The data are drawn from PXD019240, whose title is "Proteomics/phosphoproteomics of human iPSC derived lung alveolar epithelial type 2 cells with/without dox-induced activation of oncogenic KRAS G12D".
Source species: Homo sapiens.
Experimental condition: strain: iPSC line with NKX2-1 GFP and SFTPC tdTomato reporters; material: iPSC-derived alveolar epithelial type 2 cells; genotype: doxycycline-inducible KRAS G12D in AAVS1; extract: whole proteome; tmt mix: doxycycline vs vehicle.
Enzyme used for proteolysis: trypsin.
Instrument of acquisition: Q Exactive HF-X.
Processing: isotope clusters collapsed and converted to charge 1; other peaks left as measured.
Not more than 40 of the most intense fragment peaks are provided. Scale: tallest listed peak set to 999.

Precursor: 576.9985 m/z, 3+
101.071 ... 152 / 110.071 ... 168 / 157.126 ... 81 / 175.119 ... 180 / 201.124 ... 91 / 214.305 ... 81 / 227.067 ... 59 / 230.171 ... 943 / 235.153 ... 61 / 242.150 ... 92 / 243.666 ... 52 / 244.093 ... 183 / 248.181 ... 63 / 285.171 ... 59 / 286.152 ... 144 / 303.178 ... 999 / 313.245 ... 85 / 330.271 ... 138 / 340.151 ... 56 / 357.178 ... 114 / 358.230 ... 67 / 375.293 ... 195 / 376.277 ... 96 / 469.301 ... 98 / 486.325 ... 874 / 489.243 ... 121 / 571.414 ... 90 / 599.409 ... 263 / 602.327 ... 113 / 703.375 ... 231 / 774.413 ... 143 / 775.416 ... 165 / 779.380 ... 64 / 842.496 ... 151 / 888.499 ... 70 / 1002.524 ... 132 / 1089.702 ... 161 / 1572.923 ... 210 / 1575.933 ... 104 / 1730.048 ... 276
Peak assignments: {"y1": 175.119, "y2": 303.178, "y4": 489.243, "y5": 602.327, "y6": 703.375, "y7": 774.413, "y9": 1002.524, "b2": 486.325, "b2²⁺": 243.666, "b3": 599.409, "b5": 842.496, "y2-NH3": 286.152, "b2-NH3": 469.301, "b2-NH3²⁺": 235.153, "a1": 330.271, "a3": 571.414, "internal QL": 242.150, "internal QD": 244.093, "internal LQD": 357.178, "Q immonium": 101.071, "tag ion": 230.171}
Sequence: K(tmt)QLQDIATLADQR, strong, 95%
Modified residues: a TMT 6/10/11-plex tag on K1 | Formula: C71[13C]4H130N21[15N]O24 | Precursor error: +0.2 ppm | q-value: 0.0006 | Measured neutral mass: 1727.974 Da | Residues whose order the peaks leave open: K1-Q2, A10-D11